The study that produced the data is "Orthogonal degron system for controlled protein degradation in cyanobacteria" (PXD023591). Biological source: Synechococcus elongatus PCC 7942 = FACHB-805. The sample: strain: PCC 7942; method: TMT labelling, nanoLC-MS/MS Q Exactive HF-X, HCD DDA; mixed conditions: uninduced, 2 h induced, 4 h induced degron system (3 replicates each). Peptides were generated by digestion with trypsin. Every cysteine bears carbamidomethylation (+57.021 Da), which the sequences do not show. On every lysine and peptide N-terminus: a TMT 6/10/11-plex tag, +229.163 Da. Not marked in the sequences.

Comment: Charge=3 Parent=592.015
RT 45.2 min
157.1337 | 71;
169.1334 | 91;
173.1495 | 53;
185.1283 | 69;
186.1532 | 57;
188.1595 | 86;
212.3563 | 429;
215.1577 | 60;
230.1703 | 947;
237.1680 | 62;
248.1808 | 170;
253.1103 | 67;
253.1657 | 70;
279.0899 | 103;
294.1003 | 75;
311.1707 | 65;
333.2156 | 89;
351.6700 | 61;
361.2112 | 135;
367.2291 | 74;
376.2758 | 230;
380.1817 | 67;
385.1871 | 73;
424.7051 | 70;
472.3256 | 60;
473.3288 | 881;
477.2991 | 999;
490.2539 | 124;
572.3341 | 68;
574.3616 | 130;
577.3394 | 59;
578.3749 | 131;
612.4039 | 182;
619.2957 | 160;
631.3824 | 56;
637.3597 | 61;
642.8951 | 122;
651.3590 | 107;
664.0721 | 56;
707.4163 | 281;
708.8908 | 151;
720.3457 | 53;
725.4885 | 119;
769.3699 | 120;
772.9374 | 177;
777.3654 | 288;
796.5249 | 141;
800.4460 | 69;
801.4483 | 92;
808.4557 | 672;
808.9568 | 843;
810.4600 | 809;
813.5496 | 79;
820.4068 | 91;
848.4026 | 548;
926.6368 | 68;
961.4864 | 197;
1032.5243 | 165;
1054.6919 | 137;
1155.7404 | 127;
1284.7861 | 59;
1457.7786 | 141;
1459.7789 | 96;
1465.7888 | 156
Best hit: MEETGALALRPK
Estimated confidence: very strong, 99%
Elemental formula: C72[13C]8H138N18[15N]2O22S; Theoretical neutral mass: 1773.0224 Da; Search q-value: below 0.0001; Protein: Small ribosomal subunit protein uS2 (rpsB, Q31K59); Taxon: Synechococcus elongatus
Ion assignments: tag ion = 230.1703; y(2)^2 = 237.1680; a(1) = 333.2156; b(1) = 361.2112; y(1) = 376.2758; y(2) = 473.3288; b(2) = 490.2539; y(9)^2 = 578.3749; y(3)-NH3 = 612.4039; b(3) = 619.2957; y(10)^2 = 642.8951; b(10)^2 = 651.3590; y(11)^2 = 707.4163; b(4) = 720.3457; y(4)-NH3 = 725.4885; b(5) = 777.3654; y(5)-NH3 = 796.5249; y(5) = 813.5496; a(6) = 820.4068; b(6) = 848.4026; y(6) = 926.6368; b(7) = 961.4864; b(8) = 1032.5243; y(8) = 1054.6919; y(9) = 1155.7404; y(10) = 1284.7861